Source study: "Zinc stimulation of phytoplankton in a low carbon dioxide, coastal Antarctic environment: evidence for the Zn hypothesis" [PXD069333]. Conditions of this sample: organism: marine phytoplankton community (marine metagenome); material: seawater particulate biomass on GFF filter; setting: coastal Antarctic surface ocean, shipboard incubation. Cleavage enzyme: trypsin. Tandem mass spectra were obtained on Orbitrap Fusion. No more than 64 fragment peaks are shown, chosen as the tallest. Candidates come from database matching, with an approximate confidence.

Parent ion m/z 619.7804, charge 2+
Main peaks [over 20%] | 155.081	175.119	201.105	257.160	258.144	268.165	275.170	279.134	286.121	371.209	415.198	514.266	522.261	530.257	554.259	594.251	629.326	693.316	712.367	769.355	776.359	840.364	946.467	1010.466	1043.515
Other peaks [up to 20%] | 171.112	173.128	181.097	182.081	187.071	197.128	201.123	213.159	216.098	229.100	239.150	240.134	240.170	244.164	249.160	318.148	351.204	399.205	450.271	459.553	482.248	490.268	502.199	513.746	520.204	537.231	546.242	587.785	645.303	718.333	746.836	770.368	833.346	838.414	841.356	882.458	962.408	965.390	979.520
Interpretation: MPGIM(ox)VGM(ox)DQK
Match confidence: 99%
Modified residues: oxidation on M5 and oxidation on M8; Mass error: -3.4 ppm; Share of listed intensity explained: 70%; Bonds covered: 8 of 10; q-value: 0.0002; Precursor neutral mass: 1237.546 Da; Residues whose order the peaks leave open: M8-D9, Q10-K11
Interpreted peaks: 201.11 (a2), 229.10 (b2), 257.16 (y2-H2O), 258.14 (y2-NH3), 268.17 (PGI internal), 275.17 (y2), 286.12 (b3), 318.15 (GIM(ox) internal), 371.21 (a4), 399.21 (b4), 415.20 (PGIM(ox) internal), 514.27 (PGIM(ox)V internal), 520.20 (y4-NH3), 522.26 (y10-CH4SO++), 530.26 (y5-CH4SO), 537.23 (y4), 546.24 (b5), 554.26 (y10++), 594.25 (y5), 629.33 (y6-CH4SO), 645.30 (b6), 693.32 (y6), 776.36 (y7-CH4SO), 840.36 (y7), 946.47 (y9-CH4SO), 1010.47 (y9), 1043.52 (y10-CH4SO)